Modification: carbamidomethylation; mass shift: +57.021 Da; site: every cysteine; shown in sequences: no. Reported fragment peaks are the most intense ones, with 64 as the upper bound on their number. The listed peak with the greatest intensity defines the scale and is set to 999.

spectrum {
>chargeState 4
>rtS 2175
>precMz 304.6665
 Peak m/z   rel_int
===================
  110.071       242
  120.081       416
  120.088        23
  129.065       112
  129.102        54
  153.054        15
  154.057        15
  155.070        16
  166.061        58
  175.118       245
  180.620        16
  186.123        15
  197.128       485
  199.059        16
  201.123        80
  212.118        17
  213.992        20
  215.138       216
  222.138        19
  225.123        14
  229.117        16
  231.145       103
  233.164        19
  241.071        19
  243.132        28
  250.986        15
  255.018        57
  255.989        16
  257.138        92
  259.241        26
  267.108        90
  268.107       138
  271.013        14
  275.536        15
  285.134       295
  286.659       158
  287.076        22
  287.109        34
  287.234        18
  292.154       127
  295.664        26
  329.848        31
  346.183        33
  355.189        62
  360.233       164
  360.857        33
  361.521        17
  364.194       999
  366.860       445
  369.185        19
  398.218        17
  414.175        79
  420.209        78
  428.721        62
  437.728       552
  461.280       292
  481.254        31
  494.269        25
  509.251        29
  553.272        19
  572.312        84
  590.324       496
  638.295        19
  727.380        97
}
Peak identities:
mz,ion
175.118,y1+
360.233,y3+
180.620,y3++
461.280,y4+
231.145,y4++
590.324,y5+
295.664,y5++
727.380,y6+
364.194,y6++
243.132,y6+++
437.728,y7++
292.154,y7+++
494.269,y8++
329.848,y8+++
229.117,b2+
222.138,y4-H2O++
572.312,y5-H2O+
286.659,y5-H2O++
355.189,y6-H2O++
428.721,y7-H2O++
369.185,b6-H2O++
201.123,a2+
186.123,int. GK
257.138,int. FH-CO
267.108,int. HE
285.134,int. FH
398.218,int. IFH
414.175,int. FHE
110.071,immonium H
120.081,immonium F
Candidate: VEIFHETGKR (very high)
Precursor mass error: -3.2 ppm; Cleavages seen: 7 of 9; Precursor neutral mass: 1214.637 Da

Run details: Sample organism: Homo sapiens. Peptides were produced with trypsin as the protease. Precursor fragmentation: HCD.